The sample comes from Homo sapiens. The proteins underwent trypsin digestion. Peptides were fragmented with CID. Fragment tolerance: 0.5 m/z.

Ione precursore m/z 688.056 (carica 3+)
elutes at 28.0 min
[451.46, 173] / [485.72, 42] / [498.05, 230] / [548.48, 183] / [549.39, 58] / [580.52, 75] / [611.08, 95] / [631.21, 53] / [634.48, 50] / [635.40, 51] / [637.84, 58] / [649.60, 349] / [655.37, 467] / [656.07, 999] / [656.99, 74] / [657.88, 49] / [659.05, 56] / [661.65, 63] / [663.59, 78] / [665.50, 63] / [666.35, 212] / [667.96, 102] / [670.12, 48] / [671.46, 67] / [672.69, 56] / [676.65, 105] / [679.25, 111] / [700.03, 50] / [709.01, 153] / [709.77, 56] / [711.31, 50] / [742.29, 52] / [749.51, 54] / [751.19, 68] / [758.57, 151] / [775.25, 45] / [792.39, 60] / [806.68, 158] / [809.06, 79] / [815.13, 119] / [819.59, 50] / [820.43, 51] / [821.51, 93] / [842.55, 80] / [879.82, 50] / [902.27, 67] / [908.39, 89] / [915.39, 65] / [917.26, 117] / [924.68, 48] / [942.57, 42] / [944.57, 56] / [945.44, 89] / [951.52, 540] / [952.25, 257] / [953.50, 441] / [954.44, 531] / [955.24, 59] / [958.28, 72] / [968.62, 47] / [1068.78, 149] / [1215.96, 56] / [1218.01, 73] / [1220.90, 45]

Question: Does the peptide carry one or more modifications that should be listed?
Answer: Yes, this peptide carries a TMTpro tag on the N-terminus, a TMTpro tag on K3 and a TMTpro tag on K9.

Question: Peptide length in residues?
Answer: It contains 9 residues.

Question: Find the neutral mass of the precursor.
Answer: First m/z − 1.00728, then × 3: 2061.146 Da.

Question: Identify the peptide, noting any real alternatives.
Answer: [+304.2071]-EQK[+304.2071]PEMMEK[+304.2071] 0.99

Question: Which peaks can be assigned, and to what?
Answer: 451.46 y1, 580.52 y2, 842.55 y4, 1068.78 y6, 751.19 y7++, 815.13 y8++, 498.05 b3++, 1220.90 b5, 611.08 b5++, 676.65 b6++, 806.68 b8++

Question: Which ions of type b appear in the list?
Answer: b3, b5, b6 and b8.